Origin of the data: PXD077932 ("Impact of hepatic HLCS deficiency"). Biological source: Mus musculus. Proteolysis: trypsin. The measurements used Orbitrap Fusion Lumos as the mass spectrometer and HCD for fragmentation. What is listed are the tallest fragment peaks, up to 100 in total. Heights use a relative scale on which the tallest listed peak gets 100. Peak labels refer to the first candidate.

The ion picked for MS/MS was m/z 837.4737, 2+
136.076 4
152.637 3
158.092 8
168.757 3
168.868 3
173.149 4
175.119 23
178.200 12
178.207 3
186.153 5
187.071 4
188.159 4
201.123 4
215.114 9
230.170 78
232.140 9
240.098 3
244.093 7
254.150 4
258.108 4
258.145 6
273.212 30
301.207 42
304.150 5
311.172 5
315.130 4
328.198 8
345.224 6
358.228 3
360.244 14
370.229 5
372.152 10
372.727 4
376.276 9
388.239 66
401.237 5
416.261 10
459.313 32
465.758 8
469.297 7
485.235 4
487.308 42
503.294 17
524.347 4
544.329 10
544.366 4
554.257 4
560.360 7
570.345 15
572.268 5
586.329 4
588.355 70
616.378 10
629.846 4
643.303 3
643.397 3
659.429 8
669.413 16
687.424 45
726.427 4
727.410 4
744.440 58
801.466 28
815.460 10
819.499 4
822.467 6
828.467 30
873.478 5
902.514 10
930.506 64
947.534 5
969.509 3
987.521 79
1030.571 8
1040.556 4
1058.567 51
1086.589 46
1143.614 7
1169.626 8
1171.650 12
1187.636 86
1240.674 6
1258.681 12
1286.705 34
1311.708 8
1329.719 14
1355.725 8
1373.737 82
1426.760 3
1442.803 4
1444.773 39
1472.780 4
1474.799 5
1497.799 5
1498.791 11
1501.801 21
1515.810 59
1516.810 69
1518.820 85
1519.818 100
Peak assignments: 175.119 [y1], 232.140 [y2], 345.224 [y3], 416.261 [y4], 503.294 [y5], 616.378 [y6], 873.478 [y8], 465.758 [y9^2+], 987.521 [y10], 1086.589 [y11], 1187.636 [y12], 1286.705 [y13], 1373.737 [y14], 301.207 [b1], 388.239 [b2], 487.308 [b3], 588.355 [b4], 687.424 [b5], 744.440 [b6], 801.466 [b7], 930.506 [b8], 1058.567 [b9], 1171.650 [b10], 1258.681 [b11], 1329.719 [b12], 1442.803 [b13], 158.092 [y1-NH3], 215.114 [y2-NH3], 328.198 [y3-NH3], 727.410 [y7-NH3], 969.509 [y10-H2O], 1169.626 [y12-H2O], 1355.725 [y14-H2O], 370.229 [b2-H2O], 469.297 [b3-H2O], 570.345 [b4-H2O], 669.413 [b5-H2O], 1040.556 [b9-H2O], 1240.674 [b11-H2O], 1311.708 [b12-H2O], 273.212 [a1], 360.244 [a2], 459.313 [a3], 560.360 [a4], 659.429 [a5], 902.514 [a8], 1030.571 [a9], 828.467 [precursor-H2O^2+], 187.071 [int GE], 201.123 [int VT], 240.098 [int EQ-H2O], 244.093 [int GGE], 258.108 [int EQ], 258.145 [int TVG], 315.130 [int GEQ], 372.152 [int GGEQ], 230.170 [tag ion]
Candidate: (+229.16)-ASVTVGGEQISAIGR, probability 99%
Formula: C68[13C]4H125N20[15N]O24
Precursor mass error: +1.1 ppm
Share of listed intensity explained: 70%
Species: Mus musculus